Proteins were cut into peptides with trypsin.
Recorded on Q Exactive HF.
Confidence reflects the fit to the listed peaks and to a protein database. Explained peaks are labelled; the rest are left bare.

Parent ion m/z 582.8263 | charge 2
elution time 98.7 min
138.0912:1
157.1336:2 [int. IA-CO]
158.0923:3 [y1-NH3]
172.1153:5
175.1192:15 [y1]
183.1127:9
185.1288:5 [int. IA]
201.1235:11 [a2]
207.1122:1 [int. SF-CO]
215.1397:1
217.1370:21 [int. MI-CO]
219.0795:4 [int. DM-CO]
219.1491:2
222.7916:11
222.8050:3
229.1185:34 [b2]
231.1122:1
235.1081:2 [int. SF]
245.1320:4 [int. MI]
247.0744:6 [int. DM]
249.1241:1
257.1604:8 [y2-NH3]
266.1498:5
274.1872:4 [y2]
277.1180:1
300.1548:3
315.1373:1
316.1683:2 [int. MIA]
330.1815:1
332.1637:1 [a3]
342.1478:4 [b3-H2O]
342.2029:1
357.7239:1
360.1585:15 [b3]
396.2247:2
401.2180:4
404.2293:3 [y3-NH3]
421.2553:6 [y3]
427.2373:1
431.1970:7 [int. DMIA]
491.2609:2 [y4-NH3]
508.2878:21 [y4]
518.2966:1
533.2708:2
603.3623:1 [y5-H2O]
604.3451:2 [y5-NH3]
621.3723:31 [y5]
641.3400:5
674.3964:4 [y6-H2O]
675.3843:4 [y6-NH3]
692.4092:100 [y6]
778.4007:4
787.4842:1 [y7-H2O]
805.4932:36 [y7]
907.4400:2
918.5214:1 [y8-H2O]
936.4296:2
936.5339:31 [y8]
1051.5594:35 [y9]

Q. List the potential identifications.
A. IDMIALSFVR
Match confidence: 99%